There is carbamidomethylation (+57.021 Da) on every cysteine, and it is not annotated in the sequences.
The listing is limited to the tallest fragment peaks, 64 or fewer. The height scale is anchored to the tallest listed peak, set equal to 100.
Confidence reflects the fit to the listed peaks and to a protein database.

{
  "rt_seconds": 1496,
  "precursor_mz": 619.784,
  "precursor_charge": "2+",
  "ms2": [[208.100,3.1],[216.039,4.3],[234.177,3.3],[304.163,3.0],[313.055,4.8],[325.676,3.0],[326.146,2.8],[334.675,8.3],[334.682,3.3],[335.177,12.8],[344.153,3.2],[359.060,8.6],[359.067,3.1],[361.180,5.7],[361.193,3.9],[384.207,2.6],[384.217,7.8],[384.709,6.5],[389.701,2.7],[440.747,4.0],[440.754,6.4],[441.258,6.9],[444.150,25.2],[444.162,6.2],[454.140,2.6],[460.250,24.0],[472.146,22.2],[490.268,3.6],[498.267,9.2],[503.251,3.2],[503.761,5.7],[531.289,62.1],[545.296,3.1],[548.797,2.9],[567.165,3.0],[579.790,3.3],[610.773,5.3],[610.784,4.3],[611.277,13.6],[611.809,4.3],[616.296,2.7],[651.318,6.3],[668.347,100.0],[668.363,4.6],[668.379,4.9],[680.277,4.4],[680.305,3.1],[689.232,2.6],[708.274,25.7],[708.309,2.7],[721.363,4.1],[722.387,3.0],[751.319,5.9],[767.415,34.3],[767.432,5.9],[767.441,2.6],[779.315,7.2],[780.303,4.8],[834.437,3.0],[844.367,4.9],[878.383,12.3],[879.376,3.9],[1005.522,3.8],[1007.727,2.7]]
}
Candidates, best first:
  Y[Phospho]DIVHAVGER | firm
Mods: phosphorylation on Y1 | Bond coverage: 8 of 9 | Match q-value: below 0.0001 | Observed mass: 1237.553 Da | Order not fixed by the main ion series: E9-R10
Matched peaks: 216.039 (a1) | 304.163 (y2) | 325.676 (y6-H2O²⁺) | 334.675 (y6²⁺) | 344.153 (y3-NH3) | 359.067 (b2) | 361.180 (y3) | 384.207 (y7²⁺) | 440.754 (y8²⁺) | 441.258 (y8²⁺ 13C) | 444.150 (a3) | 454.140 (b3-H2O) | 460.250 (y4) | 472.146 (b3) | 498.267 (y9²⁺) | 531.289 (y5) | 610.773 (prec-H2O²⁺) | 611.277 (prec-NH3²⁺) | 651.318 (y6-NH3) | 668.347 (y6) | 680.277 (a5) | 708.274 (b5) | 751.319 (a6) | 767.415 (y7) | 779.315 (b6) | 878.383 (b7)

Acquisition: This one is from Homo sapiens. Recorded for this sample: strain: HEK293T; material: cell lysate; extract: TiO2 phosphopeptide enrichment. The protein sample was treated with trypsin for digestion.